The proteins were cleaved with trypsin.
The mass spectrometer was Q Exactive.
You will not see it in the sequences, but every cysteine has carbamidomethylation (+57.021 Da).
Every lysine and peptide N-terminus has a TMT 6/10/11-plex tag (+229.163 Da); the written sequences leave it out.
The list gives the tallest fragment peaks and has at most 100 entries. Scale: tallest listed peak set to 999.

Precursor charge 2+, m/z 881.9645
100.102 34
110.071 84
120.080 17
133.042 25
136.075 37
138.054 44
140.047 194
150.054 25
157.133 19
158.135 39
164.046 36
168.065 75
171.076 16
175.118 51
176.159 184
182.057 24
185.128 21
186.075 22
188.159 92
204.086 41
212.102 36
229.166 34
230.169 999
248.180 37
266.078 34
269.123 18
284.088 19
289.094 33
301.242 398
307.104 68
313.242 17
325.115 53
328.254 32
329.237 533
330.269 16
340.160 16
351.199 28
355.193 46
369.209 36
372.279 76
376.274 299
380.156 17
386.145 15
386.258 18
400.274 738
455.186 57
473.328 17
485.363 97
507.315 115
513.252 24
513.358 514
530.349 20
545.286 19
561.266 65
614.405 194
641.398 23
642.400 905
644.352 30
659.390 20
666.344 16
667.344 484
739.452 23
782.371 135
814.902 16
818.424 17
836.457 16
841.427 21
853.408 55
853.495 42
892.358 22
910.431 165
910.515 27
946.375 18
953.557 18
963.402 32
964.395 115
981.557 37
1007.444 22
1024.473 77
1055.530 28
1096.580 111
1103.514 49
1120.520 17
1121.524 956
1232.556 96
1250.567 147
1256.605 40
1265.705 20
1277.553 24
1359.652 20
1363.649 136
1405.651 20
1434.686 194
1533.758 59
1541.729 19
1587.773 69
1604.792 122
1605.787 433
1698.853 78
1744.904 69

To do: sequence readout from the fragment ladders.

The neutral mass calculated from the precursor m/z 881.9645 and charge 2+ is 1761.914 Da.

y series, read from the C-terminus, beginning at water plus a proton (19.018):
y1 376.274: +357.256 = K(+229.16)
y2 507.315: +131.041 = M
y3 667.344: +160.029 = C(+57.02)
y4 782.371: +115.027 = D
y5 853.408: +71.037 = A
y6 910.431: +57.023 = G
y7 1024.473: +114.042 = N
y8 1121.524: +97.051 = P
y9 1250.567: +129.043 = E
y10 1363.649: +113.082 = L/I
y11 1434.686: +71.037 = A
End of the y ladder to MH+: 328.24 = V with the terminal +229.16

For the b series, read from the N-terminus and start from a proton (1.007):
b1 329.237: +328.230 = V with the terminal +229.16
b2 400.274: +71.037 = A
b3 513.358: +113.084 = L/I
b4 642.400: +129.042 = E
b5 739.452: +97.052 = P
b6 853.495: +114.043 = N
b7 910.515: +57.020 = G
b8 981.557: +71.042 = A
b9 1096.580: +115.023 = D
b10 1256.605: +160.025 = C(+57.02)
MH+ less water exceeds the last b ion by 488.31, corresponding to a gap consistent with K(+229.16) + M

Peptide: VALEPNGADCMK | calculated mass: 1761.916 Da. Caveat: nothing in these steps tells L from I.

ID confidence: 99%
Ions assigned: intact tag = 230.169 | y8 = 1121.524 | b4 = 642.400 | b2 = 400.274 | b1 = 329.237 | b3 = 513.358 | y3 = 667.344 | a1 = 301.242 | y1 = 376.274 | y11 = 1434.686 | a4 = 614.405 | y6 = 910.431 | y9 = 1250.567 | y10 = 1363.649 | y4 = 782.371 | y2 = 507.315 | b9 = 1096.580 | a3 = 485.363 | y9-H2O = 1232.556 | y7 = 1024.473 | a2 = 372.279 | y8++ = 561.266 | int PNGAD = 455.186 | y5 = 853.408 | y8-H2O = 1103.514 | b6 = 853.495 | b10 = 1256.605 | b8 = 981.557 | int PN = 212.102 | b7 = 910.515 | imm. C(cam) = 133.042 | b5 = 739.452 | y7-NH3 = 1007.444 | int AL = 185.128 | int AL-CO = 157.133 | a8 = 953.557 | int PNG = 269.123 | int PNGA = 340.160